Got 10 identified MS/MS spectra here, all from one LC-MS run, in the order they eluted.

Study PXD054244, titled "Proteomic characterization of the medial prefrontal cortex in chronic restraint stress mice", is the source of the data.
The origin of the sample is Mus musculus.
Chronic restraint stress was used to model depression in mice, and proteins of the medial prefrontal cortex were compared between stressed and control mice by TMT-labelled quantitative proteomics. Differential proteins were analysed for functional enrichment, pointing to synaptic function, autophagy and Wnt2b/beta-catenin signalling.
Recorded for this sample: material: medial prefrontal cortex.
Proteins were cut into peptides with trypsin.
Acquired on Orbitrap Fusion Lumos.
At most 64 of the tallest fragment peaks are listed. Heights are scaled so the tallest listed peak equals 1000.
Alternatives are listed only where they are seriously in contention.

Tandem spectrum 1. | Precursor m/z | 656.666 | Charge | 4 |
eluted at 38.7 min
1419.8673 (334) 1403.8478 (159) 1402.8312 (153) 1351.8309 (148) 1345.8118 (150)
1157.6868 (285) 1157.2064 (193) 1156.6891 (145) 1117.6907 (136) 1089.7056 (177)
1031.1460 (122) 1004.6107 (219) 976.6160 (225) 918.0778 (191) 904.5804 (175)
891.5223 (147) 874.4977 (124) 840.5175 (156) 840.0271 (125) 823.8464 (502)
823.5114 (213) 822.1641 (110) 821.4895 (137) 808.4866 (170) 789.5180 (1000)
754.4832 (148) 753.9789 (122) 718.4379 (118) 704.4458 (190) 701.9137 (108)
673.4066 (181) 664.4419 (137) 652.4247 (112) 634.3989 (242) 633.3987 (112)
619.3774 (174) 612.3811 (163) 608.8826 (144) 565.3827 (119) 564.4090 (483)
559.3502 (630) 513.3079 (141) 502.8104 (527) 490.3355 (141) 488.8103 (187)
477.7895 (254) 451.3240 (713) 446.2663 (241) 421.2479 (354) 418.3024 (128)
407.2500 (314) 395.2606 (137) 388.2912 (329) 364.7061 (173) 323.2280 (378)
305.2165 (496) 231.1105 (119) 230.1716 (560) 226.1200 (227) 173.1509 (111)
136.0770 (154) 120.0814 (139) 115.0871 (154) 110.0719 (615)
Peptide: (tmtpro)-RESLTLIVEGK(tmtpro)PQIK(tmtpro) - secure, 99%
Monoisotopic mass: 2622.6254 Da
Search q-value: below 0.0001
Peak assignments: 451.3240 y1+; 564.4090 y2+; 789.5180 y4+; 395.2606 y4++; 704.4458 y7++; 753.9789 y8++; 891.5223 b5+; 446.2663 b5++; 1004.6107 b6+; 502.8104 b6++; 1117.6907 b7+; 559.3502 b7++; 608.8826 b8++; 1345.8118 b9+; 673.4066 b9++; 1402.8312 b10+; 701.9137 b10++; 918.0778 b11++; 612.3811 b11+++; 874.4977 b5-NH3+; 976.6160 a6+; 1089.7056 a7+; 619.3774 EGK(tmtpro) internal; 305.2165 intact tag; 754.4832 y8++ isotope

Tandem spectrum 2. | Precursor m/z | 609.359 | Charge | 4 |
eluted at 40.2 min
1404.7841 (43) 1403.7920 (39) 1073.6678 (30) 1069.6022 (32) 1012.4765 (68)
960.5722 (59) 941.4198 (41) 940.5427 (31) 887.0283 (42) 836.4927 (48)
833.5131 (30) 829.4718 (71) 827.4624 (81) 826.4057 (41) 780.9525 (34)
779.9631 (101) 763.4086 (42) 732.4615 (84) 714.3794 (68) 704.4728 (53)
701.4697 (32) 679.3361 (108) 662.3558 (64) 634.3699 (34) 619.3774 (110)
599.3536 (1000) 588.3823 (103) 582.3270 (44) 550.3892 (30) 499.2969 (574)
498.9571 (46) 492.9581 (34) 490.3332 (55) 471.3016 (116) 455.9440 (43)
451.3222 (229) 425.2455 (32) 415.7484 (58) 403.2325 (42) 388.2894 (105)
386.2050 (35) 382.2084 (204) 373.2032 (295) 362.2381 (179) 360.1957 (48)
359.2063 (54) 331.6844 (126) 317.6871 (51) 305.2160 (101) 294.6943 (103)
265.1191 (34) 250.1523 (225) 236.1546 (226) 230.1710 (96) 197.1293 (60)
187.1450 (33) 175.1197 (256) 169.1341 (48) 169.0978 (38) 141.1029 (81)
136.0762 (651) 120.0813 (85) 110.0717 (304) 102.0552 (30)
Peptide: (tmtpro)-GHYTIGK(tmtpro)EIIDPVLDR - secure, 99%
Monoisotopic mass: 2433.3877 Da
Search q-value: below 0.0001
Peak assignments: 175.1197 y1+; 403.2325 y3+; 599.3536 y5+; 714.3794 y6+; 827.4624 y7+; 940.5427 y8+; 1069.6022 y9+; 779.9631 y11++; 887.0283 y13++; 362.2381 b1+; 499.2969 b2+; 250.1523 b2++; 662.3558 b3+; 331.6844 b3++; 763.4086 b4+; 382.2084 b4++; 455.9440 b7+++; 498.9571 b8+++; 386.2050 y3-NH3+; 582.3270 y5-NH3+; 373.2032 b4-H2O++; 471.3016 a2+; 634.3699 a3+; 169.1341 PV-CO internal; 197.1293 PV internal; 265.1191 YT internal; 490.3332 GK(tmtpro) internal; 619.3774 GK(tmtpro)E internal; 732.4615 IGK(tmtpro)E internal; 102.0552 immonium E; 110.0717 immonium H; 136.0762 immonium Y; 305.2160 intact tag

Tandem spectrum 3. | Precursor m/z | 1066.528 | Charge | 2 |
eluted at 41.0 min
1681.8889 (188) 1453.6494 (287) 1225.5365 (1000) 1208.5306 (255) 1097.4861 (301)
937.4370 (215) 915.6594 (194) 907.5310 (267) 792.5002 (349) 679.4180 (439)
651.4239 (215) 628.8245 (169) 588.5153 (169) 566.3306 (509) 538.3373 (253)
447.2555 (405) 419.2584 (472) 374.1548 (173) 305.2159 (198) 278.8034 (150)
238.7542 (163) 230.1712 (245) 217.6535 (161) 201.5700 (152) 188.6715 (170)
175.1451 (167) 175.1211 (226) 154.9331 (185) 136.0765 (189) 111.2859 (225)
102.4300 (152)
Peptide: (tmtpro)-NFILDQC(cam)NVYNSGQR - probable, 90%
Monoisotopic mass: 2131.0441 Da
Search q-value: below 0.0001
Peak assignments: 175.1211 y1+; 937.4370 y8+; 1097.4861 y9+; 1225.5365 y10+; 1453.6494 y12+; 419.2584 b1+; 566.3306 b2+; 679.4180 b3+; 792.5002 b4+; 907.5310 b5+; 1208.5306 y10-NH3+; 538.3373 a2+; 651.4239 a3+; 374.1548 C(cam)NV internal; 136.0765 immonium Y; 305.2159 intact tag

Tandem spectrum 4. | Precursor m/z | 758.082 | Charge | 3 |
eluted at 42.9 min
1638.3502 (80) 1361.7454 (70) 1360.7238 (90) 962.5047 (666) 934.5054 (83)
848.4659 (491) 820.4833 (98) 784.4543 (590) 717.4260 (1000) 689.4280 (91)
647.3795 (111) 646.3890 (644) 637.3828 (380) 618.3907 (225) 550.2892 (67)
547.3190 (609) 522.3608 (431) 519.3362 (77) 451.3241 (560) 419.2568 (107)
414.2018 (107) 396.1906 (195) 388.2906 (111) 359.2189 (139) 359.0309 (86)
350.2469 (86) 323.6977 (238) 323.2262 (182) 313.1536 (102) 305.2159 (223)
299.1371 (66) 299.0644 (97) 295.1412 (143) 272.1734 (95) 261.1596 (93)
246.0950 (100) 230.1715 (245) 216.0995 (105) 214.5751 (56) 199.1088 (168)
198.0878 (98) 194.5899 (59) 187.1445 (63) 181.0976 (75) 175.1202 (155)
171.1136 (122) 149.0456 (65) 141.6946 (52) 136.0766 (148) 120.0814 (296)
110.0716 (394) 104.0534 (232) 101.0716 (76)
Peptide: (tmtpro)-NQVAMNPTNTIFDAK(tmtpro) - secure, 99%
Monoisotopic mass: 2271.2178 Da
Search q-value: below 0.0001
Peak assignments: 451.3241 y1+; 522.3608 y2+; 637.3828 y3+; 784.4543 y4+; 419.2568 b1+; 547.3190 b2+; 646.3890 b3+; 717.4260 b4+; 848.4659 b5+; 962.5047 b6+; 618.3907 a3+; 689.4280 a4+; 171.1136 VA internal; 181.0976 PT-H2O internal; 198.0878 TN-H2O internal; 199.1088 PT internal; 216.0995 TN internal; 261.1596 IF internal; 295.1412 NPT-H2O internal; 313.1536 NPT internal; 414.2018 PTNT internal; 101.0716 immonium Q; 104.0534 immonium M; 120.0814 immonium F; 305.2159 intact tag

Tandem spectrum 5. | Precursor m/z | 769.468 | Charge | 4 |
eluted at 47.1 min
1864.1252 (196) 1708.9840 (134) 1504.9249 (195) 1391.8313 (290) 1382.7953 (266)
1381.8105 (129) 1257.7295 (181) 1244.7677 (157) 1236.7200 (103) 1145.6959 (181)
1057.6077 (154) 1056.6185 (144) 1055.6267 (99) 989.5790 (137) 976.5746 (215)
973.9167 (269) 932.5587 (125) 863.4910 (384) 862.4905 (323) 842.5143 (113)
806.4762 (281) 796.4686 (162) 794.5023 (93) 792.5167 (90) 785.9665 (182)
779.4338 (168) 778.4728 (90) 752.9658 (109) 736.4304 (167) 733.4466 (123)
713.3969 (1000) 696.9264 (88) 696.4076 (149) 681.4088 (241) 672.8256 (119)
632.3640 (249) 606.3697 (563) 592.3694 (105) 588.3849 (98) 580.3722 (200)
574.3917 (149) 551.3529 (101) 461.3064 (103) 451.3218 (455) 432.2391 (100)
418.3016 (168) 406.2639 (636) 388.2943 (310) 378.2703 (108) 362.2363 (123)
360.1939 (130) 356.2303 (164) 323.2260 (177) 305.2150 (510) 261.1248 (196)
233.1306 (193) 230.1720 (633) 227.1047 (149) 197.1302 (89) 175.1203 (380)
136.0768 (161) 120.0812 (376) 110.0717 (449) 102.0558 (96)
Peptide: (tmtpro)-TPEFK(tmtpro)PYVIFVK(tmtpro)PAIQER - secure, 99%
Monoisotopic mass: 3073.8150 Da
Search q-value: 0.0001
Peak assignments: 175.1203 y1+; 713.3969 y6+; 1145.6959 y7+; 1244.7677 y8+; 1391.8313 y9+; 1504.9249 y10+; 752.9658 y10++; 1864.1252 y13+; 932.5587 y13++; 406.2639 b1+; 632.3640 b3+; 779.4338 b4+; 606.3697 b5++; 736.4304 b7++; 785.9665 b8++; 842.5143 b9++; 378.2703 a1+; 360.1939 PYV internal; 806.4762 PEFK(tmtpro) internal; 102.0558 immonium E; 120.0812 immonium F; 136.0768 immonium Y; 305.2150 intact tag
Another precursor seems to contribute: (tmtpro)-VVTEEIMTTTTITEK(tmtpro) (3+), giving 451.3218 y1+; 681.4088 y3+; 733.4466 b4+; 794.5023 y4+; 862.4905 b5+

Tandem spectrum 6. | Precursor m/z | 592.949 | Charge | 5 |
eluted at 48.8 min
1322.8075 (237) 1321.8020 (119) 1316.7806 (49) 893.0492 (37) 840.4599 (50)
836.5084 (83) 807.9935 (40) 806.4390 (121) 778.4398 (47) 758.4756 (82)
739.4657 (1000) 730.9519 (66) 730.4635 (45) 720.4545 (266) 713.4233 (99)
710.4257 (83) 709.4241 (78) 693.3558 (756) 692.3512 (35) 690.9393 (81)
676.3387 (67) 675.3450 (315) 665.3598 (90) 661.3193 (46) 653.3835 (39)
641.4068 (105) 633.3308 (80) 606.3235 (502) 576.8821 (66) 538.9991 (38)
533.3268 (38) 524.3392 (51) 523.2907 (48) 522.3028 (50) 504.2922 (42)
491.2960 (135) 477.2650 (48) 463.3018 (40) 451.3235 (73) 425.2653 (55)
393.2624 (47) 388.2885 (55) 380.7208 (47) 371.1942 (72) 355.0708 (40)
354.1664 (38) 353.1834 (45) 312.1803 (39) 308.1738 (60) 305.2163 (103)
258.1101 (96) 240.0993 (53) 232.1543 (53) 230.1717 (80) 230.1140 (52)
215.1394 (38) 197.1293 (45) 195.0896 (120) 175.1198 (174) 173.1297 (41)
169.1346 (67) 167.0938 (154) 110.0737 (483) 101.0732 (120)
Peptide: (tmtpro)-WDSIQELLGHPVEK(tmtpro)PVVLHR - secure, 99%
Monoisotopic mass: 2959.6893 Da
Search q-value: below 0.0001
Peak assignments: 175.1198 y1+; 312.1803 y2+; 425.2653 y3+; 720.4545 y6+; 576.8821 y7++; 641.4068 y8++; 690.9393 y9++; 739.4657 y10++; 807.9935 y11++; 538.9991 y11+++; 836.5084 y12++; 893.0492 y13++; 491.2960 b1+; 606.3235 b2+; 693.3558 b3+; 806.4390 b4+; 840.4599 b12++; 730.4635 y10-H2O++; 730.9519 y10-NH3++; 675.3450 b3-H2O+; 463.3018 a1+; 665.3598 a3+; 778.4398 a4+; 167.0938 GH-CO internal; 169.1346 PV-CO internal; 195.0896 GH internal; 197.1293 PV internal; 230.1140 QE-CO internal; 240.0993 QE-H2O internal; 258.1101 QE internal; 308.1738 LGH internal; 353.1834 IQE-H2O internal; 371.1942 IQE internal; 758.4756 PVEK(tmtpro) internal; 110.0737 immonium H; 305.2163 intact tag

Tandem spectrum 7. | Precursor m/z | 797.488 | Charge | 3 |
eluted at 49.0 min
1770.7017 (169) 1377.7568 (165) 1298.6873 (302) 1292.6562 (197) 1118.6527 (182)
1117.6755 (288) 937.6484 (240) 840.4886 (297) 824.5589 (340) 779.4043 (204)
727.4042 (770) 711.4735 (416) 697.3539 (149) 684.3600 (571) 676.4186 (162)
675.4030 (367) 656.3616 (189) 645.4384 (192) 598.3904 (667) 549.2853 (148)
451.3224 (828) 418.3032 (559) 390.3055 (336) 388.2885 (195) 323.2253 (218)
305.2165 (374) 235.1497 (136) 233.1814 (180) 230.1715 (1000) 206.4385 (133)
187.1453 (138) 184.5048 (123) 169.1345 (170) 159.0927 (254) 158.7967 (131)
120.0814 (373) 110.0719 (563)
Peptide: (tmtpro)-LQEAC(cam)K(tmtpro)DILLFK(tmtpro) - secure, 99%
Monoisotopic mass: 2389.4225 Da
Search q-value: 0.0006
Peak assignments: 451.3224 y1+; 598.3904 y2+; 711.4735 y3+; 824.5589 y4+; 937.6484 y5+; 418.3032 b1+; 675.4030 b3+; 727.4042 b7++; 840.4886 b9++; 390.3055 a1+; 779.4043 AC(cam)K(tmtpro)D internal; 120.0814 immonium F; 305.2165 intact tag

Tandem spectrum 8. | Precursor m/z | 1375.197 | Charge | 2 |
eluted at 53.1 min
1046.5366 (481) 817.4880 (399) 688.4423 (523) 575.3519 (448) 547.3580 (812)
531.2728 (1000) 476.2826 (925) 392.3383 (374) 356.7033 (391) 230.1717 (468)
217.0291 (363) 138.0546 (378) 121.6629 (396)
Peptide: (tmtpro)-GNVLEGGDVSGALC(cam)ISQAWPGMAR - probable, 90%
Monoisotopic mass: 2748.3648 Da
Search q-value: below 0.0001
Peak assignments: 531.2728 y5+; 476.2826 b2+; 575.3519 b3+; 688.4423 b4+; 817.4880 b5+; 1046.5366 b8+; 547.3580 a3+

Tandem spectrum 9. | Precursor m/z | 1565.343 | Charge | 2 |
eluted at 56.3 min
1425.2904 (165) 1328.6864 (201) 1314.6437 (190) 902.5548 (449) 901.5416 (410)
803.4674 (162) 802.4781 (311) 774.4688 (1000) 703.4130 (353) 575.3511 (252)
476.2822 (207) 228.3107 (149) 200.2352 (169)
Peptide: (tmtpro)-GNVQVVIPFLTESYSSSQDPPEK(tmtpro) - probable, 90%
Monoisotopic mass: 3128.6527 Da
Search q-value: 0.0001
Peak assignments: 774.4688 y4+; 476.2822 b2+; 575.3511 b3+; 703.4130 b4+; 802.4781 b5+; 901.5416 b6+

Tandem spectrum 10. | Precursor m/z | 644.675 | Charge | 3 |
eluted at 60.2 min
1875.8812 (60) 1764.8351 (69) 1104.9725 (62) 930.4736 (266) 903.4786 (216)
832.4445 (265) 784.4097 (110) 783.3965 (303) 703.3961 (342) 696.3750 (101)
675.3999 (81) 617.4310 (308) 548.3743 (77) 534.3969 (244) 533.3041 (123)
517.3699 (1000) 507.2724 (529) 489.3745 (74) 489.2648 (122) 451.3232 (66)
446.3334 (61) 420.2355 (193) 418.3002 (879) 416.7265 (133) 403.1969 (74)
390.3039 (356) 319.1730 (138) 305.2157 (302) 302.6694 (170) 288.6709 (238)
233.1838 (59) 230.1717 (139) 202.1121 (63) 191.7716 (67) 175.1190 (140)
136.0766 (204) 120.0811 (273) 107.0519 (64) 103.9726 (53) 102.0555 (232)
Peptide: (tmtpro)-DSPVEAVFSYLTGSR - secure, 99%
Monoisotopic mass: 1930.9961 Da
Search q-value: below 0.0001
Peak assignments: 175.1190 y1+; 319.1730 y3+; 533.3041 y5+; 696.3750 y6+; 783.3965 y7+; 930.4736 y8+; 420.2355 b1+; 507.2724 b2+; 703.3961 b4+; 832.4445 b5+; 903.4786 b6+; 403.1969 y4-NH3+; 489.2648 b2-H2O+; 675.3999 a4+; 102.0555 immonium E; 120.0811 immonium F; 136.0766 immonium Y; 305.2157 intact tag